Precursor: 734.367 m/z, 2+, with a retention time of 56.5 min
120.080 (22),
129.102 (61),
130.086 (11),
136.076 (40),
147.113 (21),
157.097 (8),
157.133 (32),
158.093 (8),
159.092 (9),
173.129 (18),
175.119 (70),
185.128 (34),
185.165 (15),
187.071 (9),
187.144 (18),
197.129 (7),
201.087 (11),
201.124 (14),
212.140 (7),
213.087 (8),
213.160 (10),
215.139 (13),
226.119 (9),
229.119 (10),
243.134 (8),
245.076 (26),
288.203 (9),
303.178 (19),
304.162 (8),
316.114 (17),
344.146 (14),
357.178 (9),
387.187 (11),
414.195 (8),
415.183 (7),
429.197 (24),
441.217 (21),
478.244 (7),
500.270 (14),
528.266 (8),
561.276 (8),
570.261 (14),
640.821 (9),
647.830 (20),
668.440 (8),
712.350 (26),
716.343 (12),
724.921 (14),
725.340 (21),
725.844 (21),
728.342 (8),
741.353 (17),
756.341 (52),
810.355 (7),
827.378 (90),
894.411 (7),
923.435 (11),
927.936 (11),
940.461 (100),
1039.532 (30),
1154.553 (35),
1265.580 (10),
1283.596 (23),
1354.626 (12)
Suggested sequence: LAEDVLAWEHER
Conf.: 0.99
Could also be: none
PTMs: none
Chemical formula: C65H98N18O21
Protein: BOS complex subunit NCLN (NCLN, Q969V3)
Measured neutral mass: 1466.719 Da
Residues whose order the peaks leave open: none
Peak identities:
m/z 175.119: y1
m/z 304.162: y2
m/z 441.217: y3
m/z 570.261: y4
m/z 756.341: y5
m/z 827.378: y6
m/z 414.195: y6^2
m/z 940.461: y7
m/z 1039.532: y8
m/z 1154.553: y9
m/z 1283.596: y10
m/z 1354.626: y11
m/z 185.128: b2
m/z 429.197: b4
m/z 528.266: b5
m/z 158.093: y1-NH3
m/z 810.355: y6-NH3
m/z 923.435: y7-NH3
m/z 1265.580: y10-H2O
m/z 157.133: a2
m/z 500.270: a5
m/z 725.844: precursor-NH3^2
m/z 185.165: int(VL-CO)
m/z 201.087: int(AE)
m/z 213.160: int(VL)
m/z 245.076: int(ED)
m/z 316.114: int(AED)
m/z 344.146: int(EDV)
m/z 415.183: int(AEDV)
m/z 159.092: W immonium

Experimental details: Species of origin: Homo sapiens. Conditions of this sample: clinical group: histologically normal; time: fetal; material: testis; extract: basic reversed-phase peptide fractionation; method: basic reversed-phase fractionation, LTQ Orbitrap Elite; fraction: 05. These are HCD spectra.